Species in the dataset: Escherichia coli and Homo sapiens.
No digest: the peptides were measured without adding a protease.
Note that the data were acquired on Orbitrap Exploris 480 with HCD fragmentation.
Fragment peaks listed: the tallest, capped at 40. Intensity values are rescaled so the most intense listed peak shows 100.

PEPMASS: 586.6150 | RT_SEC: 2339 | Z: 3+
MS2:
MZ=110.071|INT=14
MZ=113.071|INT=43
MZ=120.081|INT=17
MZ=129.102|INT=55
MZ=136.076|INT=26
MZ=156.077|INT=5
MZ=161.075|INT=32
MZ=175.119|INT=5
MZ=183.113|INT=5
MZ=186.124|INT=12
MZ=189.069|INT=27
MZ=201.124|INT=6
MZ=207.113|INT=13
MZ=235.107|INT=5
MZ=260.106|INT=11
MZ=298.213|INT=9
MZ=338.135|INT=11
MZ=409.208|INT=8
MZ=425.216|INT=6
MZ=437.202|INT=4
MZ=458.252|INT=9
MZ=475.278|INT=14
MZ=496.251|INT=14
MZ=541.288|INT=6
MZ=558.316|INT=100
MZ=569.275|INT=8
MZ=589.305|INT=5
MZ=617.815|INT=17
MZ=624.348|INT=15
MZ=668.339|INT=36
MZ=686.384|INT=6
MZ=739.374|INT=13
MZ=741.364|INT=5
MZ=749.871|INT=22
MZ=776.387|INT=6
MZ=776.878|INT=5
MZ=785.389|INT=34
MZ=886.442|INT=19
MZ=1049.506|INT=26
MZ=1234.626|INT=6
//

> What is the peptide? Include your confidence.
GMAYTGKYFDKASYR
Probability: 99%

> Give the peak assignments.
668.339 [y11++] | 785.389 [y13++] | 161.075 [a2] | 189.069 [b2] | 1049.506 [y8] | 136.076 [imm(Y)] | 749.871 [y12++] | 886.442 [y7] | 617.815 [y10++] | 120.081 [imm(F)] | 624.348 [y5] | 496.251 [y4] | 739.374 [y6] | 207.113 [int. AY-CO] | 186.124 [int. GK] | 260.106 [b3] | 425.216 [y3] | 776.387 [y13-H2O++] | 1234.626 [y10] | 235.107 [int. AY] | 776.878 [y13-NH3++] | 175.119 [y1] | 741.364 [y12-NH3++] | 589.305 [y9++]

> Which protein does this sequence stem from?
Transketolase (TKT, P29401, Homo sapiens), residues 134 to 148.

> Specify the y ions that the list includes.
y1, y3, y4, y5, y6, y7, y8, y9, y10, y11, y12 and y13.

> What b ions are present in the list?
b2 and b3.